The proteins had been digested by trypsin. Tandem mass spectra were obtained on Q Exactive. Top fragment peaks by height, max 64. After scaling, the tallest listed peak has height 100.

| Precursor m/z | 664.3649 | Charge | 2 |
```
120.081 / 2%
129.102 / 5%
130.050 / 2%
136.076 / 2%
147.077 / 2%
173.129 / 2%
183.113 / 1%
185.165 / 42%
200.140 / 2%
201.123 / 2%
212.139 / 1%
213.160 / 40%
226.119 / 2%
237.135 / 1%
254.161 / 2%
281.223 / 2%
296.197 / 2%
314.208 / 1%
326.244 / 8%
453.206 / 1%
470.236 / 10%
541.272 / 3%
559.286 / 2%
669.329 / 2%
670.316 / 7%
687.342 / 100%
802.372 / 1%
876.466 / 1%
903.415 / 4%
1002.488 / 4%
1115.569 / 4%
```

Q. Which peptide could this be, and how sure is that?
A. LVIVTDPRTDAQ - 99%

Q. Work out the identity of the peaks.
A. y1-NH3 at 130.050, y1 at 147.077, int(VT-CO) at 173.129, int(VT-H2O) at 183.113, a2 at 185.165, int(VT) at 201.123, b2 at 213.160, int(PR) at 254.161, int(IVT-H2O) at 296.197, int(IVT) at 314.208, b3 at 326.244, int(TDPR) at 470.236, int(PRTDA) at 541.272, y6-H2O at 669.329, y6-NH3 at 670.316, y6 at 687.342, y7 at 802.372, y8 at 903.415, y9 at 1002.488, y10 at 1115.569

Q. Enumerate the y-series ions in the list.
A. y1, y6, y7, y8, y9 and y10.

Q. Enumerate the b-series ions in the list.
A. b2 and b3.